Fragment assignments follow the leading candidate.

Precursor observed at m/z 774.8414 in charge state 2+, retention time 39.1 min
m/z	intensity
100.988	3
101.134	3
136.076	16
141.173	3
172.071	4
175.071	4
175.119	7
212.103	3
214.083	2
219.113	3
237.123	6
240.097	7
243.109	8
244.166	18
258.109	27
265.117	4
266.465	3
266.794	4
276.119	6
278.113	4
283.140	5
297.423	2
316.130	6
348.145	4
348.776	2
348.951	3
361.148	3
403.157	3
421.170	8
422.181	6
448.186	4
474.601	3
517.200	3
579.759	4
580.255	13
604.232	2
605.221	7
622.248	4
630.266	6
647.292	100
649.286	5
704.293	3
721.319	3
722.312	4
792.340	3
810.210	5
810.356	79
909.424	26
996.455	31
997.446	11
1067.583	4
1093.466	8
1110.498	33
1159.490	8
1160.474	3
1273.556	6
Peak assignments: y1 = 175.119 | y3 = 422.181 | y5 = 647.292 | y6 = 810.356 | y7 = 909.424 | y8 = 996.455 | y9 = 1110.498 | y10 = 1273.556 | b2 = 175.071 | b3 = 276.119 | y5-NH3 = 630.266 | y6-H2O = 792.340 | y9-NH3 = 1093.466 | b3-H2O = 258.109 | b4-H2O = 421.170 | b6-H2O = 622.248 | b7-H2O = 721.319 | TY-CO internal = 237.123 | TY internal = 265.117 | YN internal = 278.113 | immonium Y = 136.076
Potential peptides:
1) SSTYNSVYPQSC[Carbamidomethyl]R - 0.99
Formula: C64H97N19O24S
Precursor error: +0.5 ppm
Intensity explained: 70%
Cleavages seen: 9 of 12
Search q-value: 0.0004

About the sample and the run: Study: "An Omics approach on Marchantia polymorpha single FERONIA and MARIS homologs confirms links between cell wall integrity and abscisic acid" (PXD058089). The sample under study is from Marchantia polymorpha. The sample: run type: fraction series; material: thallus with rhizoids; pooled conditions: Tak-1, Tak-2, Mpfer-1, Mpmri-1; extract: strong cation exchange fractionation; fraction: SCX fraction 5. The protein sample was treated with trypsin for digestion. Measured on Q Exactive Plus (HCD).